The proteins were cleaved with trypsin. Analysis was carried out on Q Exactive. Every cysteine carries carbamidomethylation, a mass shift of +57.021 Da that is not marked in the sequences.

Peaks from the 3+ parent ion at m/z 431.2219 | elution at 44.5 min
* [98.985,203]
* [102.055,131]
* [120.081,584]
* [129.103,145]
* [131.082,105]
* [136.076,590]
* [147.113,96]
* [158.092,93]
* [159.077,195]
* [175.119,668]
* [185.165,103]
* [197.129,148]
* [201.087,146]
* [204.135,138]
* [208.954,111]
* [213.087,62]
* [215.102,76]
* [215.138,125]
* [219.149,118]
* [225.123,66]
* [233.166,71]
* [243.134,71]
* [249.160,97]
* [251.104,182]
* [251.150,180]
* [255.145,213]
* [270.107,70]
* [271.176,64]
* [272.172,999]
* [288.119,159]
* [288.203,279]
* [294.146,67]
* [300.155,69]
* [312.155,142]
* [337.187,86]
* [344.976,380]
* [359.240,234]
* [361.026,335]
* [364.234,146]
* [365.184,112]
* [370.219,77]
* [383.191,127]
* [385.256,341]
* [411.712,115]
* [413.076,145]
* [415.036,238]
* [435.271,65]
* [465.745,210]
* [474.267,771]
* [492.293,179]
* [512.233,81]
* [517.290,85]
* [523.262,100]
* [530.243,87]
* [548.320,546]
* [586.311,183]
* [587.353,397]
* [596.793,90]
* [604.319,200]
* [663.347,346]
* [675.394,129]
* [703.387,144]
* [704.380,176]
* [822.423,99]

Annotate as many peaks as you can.
175.119 is y(1); 272.172 is y(2); 385.256 is y(3); 548.320 is y(4); 663.347 is y(5); 243.134 is b(2); 530.243 is b(5); 158.092 is y(1)-NH3; 255.145 is y(2)-NH3; 225.123 is b(2)-H2O; 312.155 is b(3)-H2O; 383.191 is b(4)-H2O; 512.233 is b(5)-H2O; 102.055 is a(1); 215.138 is a(2); 270.107 is internal-SAE-H2O; 288.119 is internal-SAE; 300.155 is internal-AEV; 136.076 is immonium Y

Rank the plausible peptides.
ELSAEVDYIPR
Certainty: 99%
Competing matches: -

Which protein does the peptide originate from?
Polyribonucleotide nucleotidyltransferase (pnp, Q0RDT1), residues 350 to 360.

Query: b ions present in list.
b2 and b5.

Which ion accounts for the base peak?
m/z 272.172 corresponds to y(2), i.e. the last 2 residues (PR), charge 1+.

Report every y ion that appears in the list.
y1, y2, y3, y4 and y5.